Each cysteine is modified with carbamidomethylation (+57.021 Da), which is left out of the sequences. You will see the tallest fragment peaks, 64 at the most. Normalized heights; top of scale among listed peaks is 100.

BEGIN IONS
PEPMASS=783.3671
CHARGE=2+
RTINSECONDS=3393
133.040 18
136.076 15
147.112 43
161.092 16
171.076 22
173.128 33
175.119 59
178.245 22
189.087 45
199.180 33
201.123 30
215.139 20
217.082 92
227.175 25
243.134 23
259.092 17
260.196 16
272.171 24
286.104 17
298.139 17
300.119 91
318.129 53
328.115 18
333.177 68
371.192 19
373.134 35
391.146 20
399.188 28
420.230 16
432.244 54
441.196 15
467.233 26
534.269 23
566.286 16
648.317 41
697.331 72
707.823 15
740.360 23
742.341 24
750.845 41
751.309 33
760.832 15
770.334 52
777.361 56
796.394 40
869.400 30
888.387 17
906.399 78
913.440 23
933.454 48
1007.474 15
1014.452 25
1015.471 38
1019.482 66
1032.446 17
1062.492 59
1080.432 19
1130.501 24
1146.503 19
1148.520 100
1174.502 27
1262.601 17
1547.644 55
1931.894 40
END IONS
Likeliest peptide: TSDSIEHVYNCIK, near certain, 99%
Calculated mass: 1564.7192 Da; Mass error: +0.3 ppm; Bond coverage: 11 of 12; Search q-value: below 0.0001; Protein match: Protein FAM136A (g.19859, A0A1B6FK19); Observed mass: 1564.720 Da; Order not shown by the fragments: T1-S2
Peaks accounted for: {"147.112": "y1", "260.196": "y2", "420.230": "y3", "534.269": "y4", "697.331": "y5", "796.394": "y6", "933.454": "y7", "467.233": "y7^2", "1062.492": "y8", "1262.601": "y10", "189.087": "b2", "391.146": "b4", "770.334": "b7", "869.400": "b8", "1032.446": "b9", "1146.503": "b10", "171.076": "b2-18", "286.104": "b3-18", "373.134": "b4-18", "1014.452": "b9-18", "161.092": "a2", "136.076": "imm(Y)"}

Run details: Recorded for this sample: organism: Cuerna striata; material: spermatostyles (pooled from several males); extract: SDS-PAGE gel slice, in-gel tryptic digest; fraction: gel slice 3. The enzyme used for digestion was trypsin. Run on Orbitrap Fusion Lumos.